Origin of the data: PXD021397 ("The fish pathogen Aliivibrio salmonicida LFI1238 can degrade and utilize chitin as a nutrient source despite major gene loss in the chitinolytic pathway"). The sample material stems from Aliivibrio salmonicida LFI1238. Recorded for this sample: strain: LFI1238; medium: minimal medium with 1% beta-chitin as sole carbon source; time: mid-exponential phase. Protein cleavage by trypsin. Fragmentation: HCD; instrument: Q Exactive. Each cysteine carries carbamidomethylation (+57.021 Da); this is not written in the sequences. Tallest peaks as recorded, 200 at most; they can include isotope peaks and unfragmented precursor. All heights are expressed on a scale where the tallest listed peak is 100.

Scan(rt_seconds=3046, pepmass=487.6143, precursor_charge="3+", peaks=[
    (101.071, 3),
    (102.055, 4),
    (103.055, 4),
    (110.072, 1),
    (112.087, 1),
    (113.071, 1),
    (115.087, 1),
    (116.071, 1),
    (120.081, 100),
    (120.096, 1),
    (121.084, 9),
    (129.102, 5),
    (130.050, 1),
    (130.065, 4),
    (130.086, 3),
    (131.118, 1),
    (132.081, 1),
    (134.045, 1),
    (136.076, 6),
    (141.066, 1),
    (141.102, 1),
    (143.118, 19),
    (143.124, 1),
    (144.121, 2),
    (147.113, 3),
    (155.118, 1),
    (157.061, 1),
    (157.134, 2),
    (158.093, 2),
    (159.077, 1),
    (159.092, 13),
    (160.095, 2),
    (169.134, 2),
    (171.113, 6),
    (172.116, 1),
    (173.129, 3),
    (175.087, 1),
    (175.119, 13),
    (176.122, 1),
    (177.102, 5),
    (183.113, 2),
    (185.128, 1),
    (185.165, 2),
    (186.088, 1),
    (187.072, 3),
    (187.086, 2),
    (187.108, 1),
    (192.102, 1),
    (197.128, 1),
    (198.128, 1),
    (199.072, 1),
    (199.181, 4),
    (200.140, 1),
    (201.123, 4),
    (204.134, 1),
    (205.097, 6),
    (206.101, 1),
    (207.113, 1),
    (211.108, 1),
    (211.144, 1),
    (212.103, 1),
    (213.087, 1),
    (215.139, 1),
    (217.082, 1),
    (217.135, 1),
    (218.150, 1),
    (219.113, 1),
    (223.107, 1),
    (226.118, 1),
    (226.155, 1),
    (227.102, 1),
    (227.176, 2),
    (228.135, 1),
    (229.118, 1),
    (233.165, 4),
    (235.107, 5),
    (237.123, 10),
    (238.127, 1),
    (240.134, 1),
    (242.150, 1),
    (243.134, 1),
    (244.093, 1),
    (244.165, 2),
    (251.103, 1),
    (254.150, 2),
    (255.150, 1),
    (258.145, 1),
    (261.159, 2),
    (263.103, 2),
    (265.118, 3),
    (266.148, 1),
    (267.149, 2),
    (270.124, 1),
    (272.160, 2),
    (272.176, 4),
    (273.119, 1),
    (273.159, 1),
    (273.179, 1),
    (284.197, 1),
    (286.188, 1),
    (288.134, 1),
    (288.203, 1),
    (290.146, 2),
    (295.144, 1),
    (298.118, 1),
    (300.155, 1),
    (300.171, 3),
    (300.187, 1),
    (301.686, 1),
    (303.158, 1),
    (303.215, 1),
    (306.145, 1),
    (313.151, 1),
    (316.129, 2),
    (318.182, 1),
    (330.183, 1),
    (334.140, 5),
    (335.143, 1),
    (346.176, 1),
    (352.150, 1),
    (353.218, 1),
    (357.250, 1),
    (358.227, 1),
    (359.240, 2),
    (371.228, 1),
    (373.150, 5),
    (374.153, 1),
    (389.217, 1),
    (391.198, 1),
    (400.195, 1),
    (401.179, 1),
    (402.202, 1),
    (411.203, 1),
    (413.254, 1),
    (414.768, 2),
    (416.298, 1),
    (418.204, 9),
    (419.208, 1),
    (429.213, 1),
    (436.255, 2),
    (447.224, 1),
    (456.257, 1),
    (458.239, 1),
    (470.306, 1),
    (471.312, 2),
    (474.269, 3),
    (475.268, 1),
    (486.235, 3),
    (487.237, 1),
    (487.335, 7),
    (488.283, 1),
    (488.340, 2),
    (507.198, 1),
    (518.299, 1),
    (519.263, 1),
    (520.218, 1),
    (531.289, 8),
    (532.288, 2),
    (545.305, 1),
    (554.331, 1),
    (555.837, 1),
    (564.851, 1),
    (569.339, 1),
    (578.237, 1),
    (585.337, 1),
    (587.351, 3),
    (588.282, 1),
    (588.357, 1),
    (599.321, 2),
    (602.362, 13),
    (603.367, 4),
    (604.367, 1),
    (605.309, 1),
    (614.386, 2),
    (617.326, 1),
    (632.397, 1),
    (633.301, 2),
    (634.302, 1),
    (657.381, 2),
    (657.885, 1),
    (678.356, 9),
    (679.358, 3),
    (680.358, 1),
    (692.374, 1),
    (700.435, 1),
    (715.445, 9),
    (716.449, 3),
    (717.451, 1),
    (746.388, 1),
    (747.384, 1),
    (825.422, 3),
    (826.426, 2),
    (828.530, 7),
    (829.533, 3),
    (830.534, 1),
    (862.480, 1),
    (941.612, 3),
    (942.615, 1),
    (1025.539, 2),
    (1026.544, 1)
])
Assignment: FGEWLLIDALRK, 99%
Calculated monoisotopic mass: 1459.8187 Da; Bond coverage: 10 of 11; Protein match: N-acetyltransferase domain-containing protein (VSAL_I1639, B6EME0); Residues: 101-112; Species: Aliivibrio salmonicida; Residues the ladder does not order: D8-A9
Assigned peaks: 120.081 -> immonium F, 159.092 -> immonium W, 602.362 -> y5, 715.445 -> y6, 121.084 -> immonium F 13C, 828.530 -> y7, 205.097 -> b2, 129.102 -> y1-H2O, 373.150 -> GEW internal, 334.140 -> b3, 177.102 -> a2, 201.123 -> ID-CO internal, 199.181 -> LL-CO internal, 272.176 -> WL-CO internal, 102.055 -> immonium E, 603.367 -> y5 13C, 147.113 -> y1, 716.449 -> y6 13C, 486.235 -> GEWL internal, 300.171 -> WL internal, 829.533 -> y7 13C, 187.072 -> GE internal, 941.612 -> y8, 130.086 -> y1-NH3, 316.129 -> b3-H2O, 657.381 -> y11++, 633.301 -> b5, 227.176 -> LL internal, 187.086 -> b2-H2O, 471.312 -> y8++, 160.095 -> immonium W 13C, 414.768 -> y7++, 157.134 -> AL-CO internal, 159.077 -> GE-CO internal, 520.218 -> b4, 374.153 -> GEW internal 13C, 416.298 -> y3, 300.155 -> IDA internal, 185.128 -> AL internal, 229.118 -> ID internal, 112.087 -> immonium R-NH3, 604.367 -> y5 13C2, 830.534 -> y7 13C2, 335.143 -> b3 13C, 605.309 -> a5, 657.885 -> y11++ 13C, 411.203 -> EWL-H2O internal, 456.257 -> DALR internal, 306.145 -> a3, 358.227 -> y6++, 273.179 -> WL-CO internal 13C, 585.337 -> y5-NH3, 555.837 -> y9-NH3++, 717.451 -> y6 13C2, 942.615 -> y8 13C, 200.140 -> y3-NH3++, 429.213 -> EWL internal, 634.302 -> b5 13C, 303.215 -> y2, 286.188 -> y2-NH3, 746.388 -> b6, 301.686 -> y5++, 413.254 -> WLL internal, 470.306 -> y4-NH3, 206.101 -> b2 13C, 487.237 -> GEWL internal 13C
Further peaks fit a co-eluting peptide: AVTYSLFFLQDR [z=3] - 171.113 -> b2, 175.119 -> y1, 272.160 -> b3, 290.146 -> y2, 418.204 -> y3, 531.289 -> y4, 678.356 -> y5, 825.422 -> y6, 1025.539 -> y8